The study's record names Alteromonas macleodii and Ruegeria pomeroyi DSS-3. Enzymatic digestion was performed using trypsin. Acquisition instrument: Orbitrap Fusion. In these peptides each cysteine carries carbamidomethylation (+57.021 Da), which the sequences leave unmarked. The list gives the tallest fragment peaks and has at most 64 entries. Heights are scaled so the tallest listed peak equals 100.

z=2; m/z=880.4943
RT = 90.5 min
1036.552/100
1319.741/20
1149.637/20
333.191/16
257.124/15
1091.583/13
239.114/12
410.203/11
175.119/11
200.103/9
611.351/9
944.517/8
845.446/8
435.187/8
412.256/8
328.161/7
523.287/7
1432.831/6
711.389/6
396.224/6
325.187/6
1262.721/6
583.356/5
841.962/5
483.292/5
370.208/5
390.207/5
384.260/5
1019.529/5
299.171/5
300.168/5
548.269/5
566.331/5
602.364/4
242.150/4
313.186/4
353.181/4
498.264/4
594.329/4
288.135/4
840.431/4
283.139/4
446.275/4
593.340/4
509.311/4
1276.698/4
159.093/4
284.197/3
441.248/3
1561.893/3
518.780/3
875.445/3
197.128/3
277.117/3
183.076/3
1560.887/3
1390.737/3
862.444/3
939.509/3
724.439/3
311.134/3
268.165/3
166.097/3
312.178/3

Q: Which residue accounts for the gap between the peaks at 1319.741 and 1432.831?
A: The residue mass of leucine or isoleucine (L/I) is 113.084, which matches the gap of 113.090.

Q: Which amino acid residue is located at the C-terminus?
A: Arginine (R)

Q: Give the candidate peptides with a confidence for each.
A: AQGALGLIPVESAGAIHR
ID confidence: high, 99%
Could also be: none

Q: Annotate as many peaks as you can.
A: y1 at 175.119 | b2-NH3 at 183.076 | internal-PV at 197.128 | b2 at 200.103 | b3-H2O at 239.114 | internal-GAL at 242.150 | b3 at 257.124 | internal-LGL at 284.197 | internal-GALG at 299.171 | a4 at 300.168 | b4-NH3 at 311.134 | y2 at 312.178 | internal-AGAI at 313.186 | b4 at 328.161 | internal-QGAL at 370.208 | b5 at 441.248 | b6 at 498.264 | y10++ at 518.780 | a7 at 583.356 | b7-H2O at 593.340 | b7-NH3 at 594.329 | b7 at 611.351 | y7 at 711.389 | b8 at 724.439 | y8 at 840.431 | y10-NH3 at 1019.529 | y10 at 1036.552 | y11 at 1149.637 | y12 at 1262.721 | y13 at 1319.741 | y14 at 1432.831 | y16 at 1560.887 | y16 M+1 at 1561.893
Likely also present: HTVAQANATLDENGKFVNELVNTR [z=3] - y3 at 390.207 | y5 at 602.364 | y7 at 845.446 | y8 at 944.517 | y9 at 1091.583 | y11 at 1276.698 | y12 at 1390.737